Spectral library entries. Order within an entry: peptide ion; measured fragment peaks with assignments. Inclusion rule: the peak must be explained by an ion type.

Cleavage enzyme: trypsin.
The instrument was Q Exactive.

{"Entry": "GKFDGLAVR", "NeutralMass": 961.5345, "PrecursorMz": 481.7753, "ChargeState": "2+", "peaks": [[158.092, 4.9, "y1-NH3"], [169.097, 12.3, "b2-NH3"], [175.119, 26.6, "y1"], [186.124, 45.4, "b2"], [242.149, 2.0, "GLA internal"], [257.160, 2.6, "y2-NH3"], [274.187, 3.3, "y2"], [305.196, 2.5, "a3"], [315.181, 11.5, "b3-H2O"], [316.165, 1.7, "b3-NH3"], [328.197, 2.6, "y3-NH3"], [333.192, 13.4, "b3"], [345.223, 4.4, "y3"], [357.176, 2.1, "DGLA internal"], [448.219, 5.7, "b4"], [453.263, 3.1, "y8^2+"], [458.308, 2.2, "y4"], [498.303, 1.1, "y5-NH3"], [515.330, 56.7, "y5"], [612.344, 2.3, "y6-H2O"], [613.331, 7.8, "y6-NH3"], [630.357, 69.9, "y6"], [759.414, 5.7, "y7-H2O"], [760.401, 4.2, "y7-NH3"], [777.425, 100.0, "y7"]]}
Probability correct: 99%

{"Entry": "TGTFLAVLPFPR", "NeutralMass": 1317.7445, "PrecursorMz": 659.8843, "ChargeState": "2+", "peaks": [[143.118, 11.6, "AV-CO internal"], [159.076, 12.8, "b2"], [171.112, 10.2, "AV internal"], [175.119, 24.6, "y1"], [185.128, 10.1, "LA internal"], [242.113, 22.4, "b3-H2O"], [255.145, 15.3, "y2-NH3"], [260.124, 13.5, "b3"], [272.172, 5.7, "y2"], [389.181, 13.9, "b4-H2O"], [407.192, 3.6, "b4"], [516.292, 40.6, "y4"], [573.301, 2.9, "b6-H2O"], [629.375, 33.3, "y5"], [728.443, 48.7, "y6"], [799.480, 100.0, "y7"], [912.565, 46.5, "y8"], [1059.628, 19.3, "y9"]]}
Probability correct: 99%

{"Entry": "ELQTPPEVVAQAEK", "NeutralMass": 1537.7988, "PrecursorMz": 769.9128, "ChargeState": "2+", "peaks": [[130.086, 10.5, "y1-NH3"], [143.118, 9.1, "VA-CO internal"], [147.113, 17.7, "y1"], [171.113, 9.0, "VA internal"], [212.103, 10.0, "QT-H2O internal"], [215.139, 28.5, "a2"], [225.123, 11.3, "b2-H2O"], [230.114, 12.0, "QT internal"], [243.134, 10.6, "b2"], [324.155, 3.0, "PPE internal"], [326.172, 2.5, "PEV internal"], [347.193, 5.7, "y3"], [353.182, 20.2, "b3-H2O"], [371.193, 15.3, "b3"], [423.224, 7.9, "PPEV internal"], [454.230, 11.9, "b4-H2O"], [472.241, 5.8, "b4"], [475.251, 5.6, "y4"], [485.764, 9.6, "y9^2+"], [522.292, 8.1, "PPEVV internal"], [534.290, 40.3, "y10^2+"], [546.289, 10.3, "y5"], [593.333, 2.7, "PPEVVA internal"], [645.357, 6.9, "y6"], [873.466, 2.5, "y8"], [970.521, 24.7, "y9"], [1049.568, 4.3, "y10-H2O"], [1067.575, 100.0, "y10"], [1168.624, 19.3, "y11"]]}
Probability correct: 90%

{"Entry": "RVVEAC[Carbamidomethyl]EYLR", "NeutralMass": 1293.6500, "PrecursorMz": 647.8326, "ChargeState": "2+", "peaks": [[136.075, 65.0, "Y immonium"], [157.108, 12.5, "y1-H2O"], [158.092, 15.7, "y1-NH3"], [175.119, 100.0, "y1"], [201.123, 24.0, "VE-CO internal"], [229.117, 9.2, "VE internal"], [451.265, 12.6, "y3"], [484.287, 10.6, "b4"], [555.323, 8.1, "b5"], [639.318, 59.4, "p-NH3^2+"], [715.350, 8.8, "b6"], [811.373, 17.5, "y6"], [816.404, 8.4, "a7"], [844.395, 31.8, "b7"], [940.417, 4.1, "y7"], [979.466, 7.0, "a8"], [990.432, 3.2, "b8-NH3"], [1007.454, 20.1, "b8"], [1039.485, 19.5, "y8"], [1092.546, 17.1, "a9"], [1093.542, 19.0, "a9 isotope"], [1120.542, 10.9, "b9"], [1121.545, 11.9, "b9 isotope"], [1138.553, 28.2, "y9"]]}
Probability correct: 99%